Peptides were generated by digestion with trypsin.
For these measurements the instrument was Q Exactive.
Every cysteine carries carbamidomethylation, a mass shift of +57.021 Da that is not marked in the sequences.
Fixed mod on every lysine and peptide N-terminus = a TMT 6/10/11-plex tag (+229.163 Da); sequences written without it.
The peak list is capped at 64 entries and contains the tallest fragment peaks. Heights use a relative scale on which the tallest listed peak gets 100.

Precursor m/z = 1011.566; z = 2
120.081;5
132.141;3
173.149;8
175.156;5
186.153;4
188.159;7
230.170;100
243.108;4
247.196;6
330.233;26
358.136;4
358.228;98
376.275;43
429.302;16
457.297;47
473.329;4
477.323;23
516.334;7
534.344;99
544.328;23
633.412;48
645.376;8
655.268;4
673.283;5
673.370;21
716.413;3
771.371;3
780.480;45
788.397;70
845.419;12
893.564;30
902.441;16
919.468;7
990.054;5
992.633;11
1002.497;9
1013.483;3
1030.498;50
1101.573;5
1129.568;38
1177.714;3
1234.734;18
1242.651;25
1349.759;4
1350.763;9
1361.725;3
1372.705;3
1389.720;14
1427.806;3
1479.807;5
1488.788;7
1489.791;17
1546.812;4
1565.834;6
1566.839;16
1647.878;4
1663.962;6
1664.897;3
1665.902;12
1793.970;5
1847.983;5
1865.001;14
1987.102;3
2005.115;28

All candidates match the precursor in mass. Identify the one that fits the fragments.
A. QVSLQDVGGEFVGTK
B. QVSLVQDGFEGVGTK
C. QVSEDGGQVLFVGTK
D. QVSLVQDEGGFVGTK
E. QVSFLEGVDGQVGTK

The peptide is QVSEDGGQVLFVGTK (C). The b and y ions that match come to 13 for A, 11 for B, 24 for C, 13 for D and 11 for E.

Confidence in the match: 0.99
Explained peaks:
376.275  y1
477.323  y2
534.344  y3
633.412  y4
780.480  y5
893.564  y6
992.633  y7
1177.714  y9
1234.734  y10
1349.759  y11
1565.834  y13
1664.897  y14
358.228  b1
457.297  b2
544.328  b3
673.370  b4
788.397  b5
845.419  b6
902.441  b7
1030.498  b8
1129.568  b9
1242.651  b10
1389.720  b11
1488.788  b12
1647.878  y14-NH3
771.371  b5-NH3
330.233  a1
429.302  a2
516.334  a3
645.376  a4
1101.573  a9
1361.725  a11
243.108  internal-GGQ
358.136  internal-DGGQ
120.081  imm F
230.170  tag ion